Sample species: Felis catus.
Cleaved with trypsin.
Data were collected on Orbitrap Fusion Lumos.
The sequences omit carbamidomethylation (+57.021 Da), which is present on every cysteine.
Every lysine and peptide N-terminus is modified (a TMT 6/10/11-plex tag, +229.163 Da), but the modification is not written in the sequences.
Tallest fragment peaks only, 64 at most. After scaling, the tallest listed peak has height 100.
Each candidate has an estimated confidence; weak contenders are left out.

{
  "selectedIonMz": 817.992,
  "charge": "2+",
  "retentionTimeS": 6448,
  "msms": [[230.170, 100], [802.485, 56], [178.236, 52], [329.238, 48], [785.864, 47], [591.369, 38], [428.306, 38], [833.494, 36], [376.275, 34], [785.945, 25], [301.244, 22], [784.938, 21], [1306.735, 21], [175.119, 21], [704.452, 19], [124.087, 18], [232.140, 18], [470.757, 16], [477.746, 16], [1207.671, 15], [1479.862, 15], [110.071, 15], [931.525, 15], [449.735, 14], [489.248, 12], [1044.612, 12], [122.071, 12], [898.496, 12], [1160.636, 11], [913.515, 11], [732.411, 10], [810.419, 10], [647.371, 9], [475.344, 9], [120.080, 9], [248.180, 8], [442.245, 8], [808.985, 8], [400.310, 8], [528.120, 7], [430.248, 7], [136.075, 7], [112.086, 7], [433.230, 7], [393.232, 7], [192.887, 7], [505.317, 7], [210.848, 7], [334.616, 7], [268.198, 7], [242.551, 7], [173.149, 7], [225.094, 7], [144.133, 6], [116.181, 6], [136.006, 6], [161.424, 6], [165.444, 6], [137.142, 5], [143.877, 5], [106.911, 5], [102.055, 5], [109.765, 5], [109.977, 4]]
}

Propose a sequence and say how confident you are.
VVYIEPTEVK
Est. probability: 99%

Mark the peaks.
* 230.170 = cleaved tag
* 802.485 = y5
* 329.238 = b1
* 591.369 = b3
* 428.306 = b2
* 833.494 = b5
* 376.275 = y1
* 301.244 = a1
* 1306.735 = y9
* 704.452 = b4
* 1207.671 = y8
* 931.525 = y6
* 1044.612 = y7
* 1160.636 = b8
* 913.515 = y6-H2O
* 475.344 = y2
* 808.985 = prec-H2O²⁺
* 400.310 = a2
* 136.075 = Imm-Y
* 393.232 = y5-NH3²⁺
* 102.055 = Imm-E

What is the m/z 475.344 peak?
The ion observed at m/z 475.344 is y2. It represents the last 2 residues (VK), charge 1+.